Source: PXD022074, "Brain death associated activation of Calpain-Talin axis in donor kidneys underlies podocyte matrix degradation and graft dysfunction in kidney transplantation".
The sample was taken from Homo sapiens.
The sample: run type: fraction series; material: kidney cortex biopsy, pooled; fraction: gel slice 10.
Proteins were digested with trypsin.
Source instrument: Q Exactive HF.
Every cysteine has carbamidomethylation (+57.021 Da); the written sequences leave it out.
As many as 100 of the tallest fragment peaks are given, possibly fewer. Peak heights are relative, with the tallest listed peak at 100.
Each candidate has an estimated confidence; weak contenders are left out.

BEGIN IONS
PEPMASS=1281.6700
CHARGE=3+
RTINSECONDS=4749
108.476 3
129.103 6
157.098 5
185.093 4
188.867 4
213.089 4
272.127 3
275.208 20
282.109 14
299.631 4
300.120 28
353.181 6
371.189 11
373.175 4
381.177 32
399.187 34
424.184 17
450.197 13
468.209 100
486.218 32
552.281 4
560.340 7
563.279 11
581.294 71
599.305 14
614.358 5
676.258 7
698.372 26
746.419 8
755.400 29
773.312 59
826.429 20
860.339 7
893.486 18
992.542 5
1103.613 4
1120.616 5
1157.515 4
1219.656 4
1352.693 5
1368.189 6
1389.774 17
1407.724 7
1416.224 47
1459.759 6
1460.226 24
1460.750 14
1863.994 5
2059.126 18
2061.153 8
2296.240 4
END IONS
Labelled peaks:
468.209	b5-H2O+
581.294	b6-H2O+
1416.224	y27++
399.187	b4+
381.177	b4-H2O+
486.218	b5+
755.400	b8+
300.120	b3+
698.372	b7+
826.429	b9+
275.208	y2+
893.486	y7+
2059.126	y19+
1389.774	y12+
424.184	internal PPGGD
599.305	b6+
282.109	b3-H2O+
371.189	a4+
746.419	y6+
560.340	y5+
1407.724	y27-NH3++
129.103	y1-H2O+
1459.759	y28++
1120.616	y9+
992.542	y8+
157.098	internal VG
185.093	a2+
213.089	b2+
272.127	a3+
Top candidate: [Delta:H(2)C(2)]-EGSVSIVGAVSPPGGDFSDPVTSATLGIVQVFWGLDKK
Match probability: 40%
Measured neutral mass: 3841.988 Da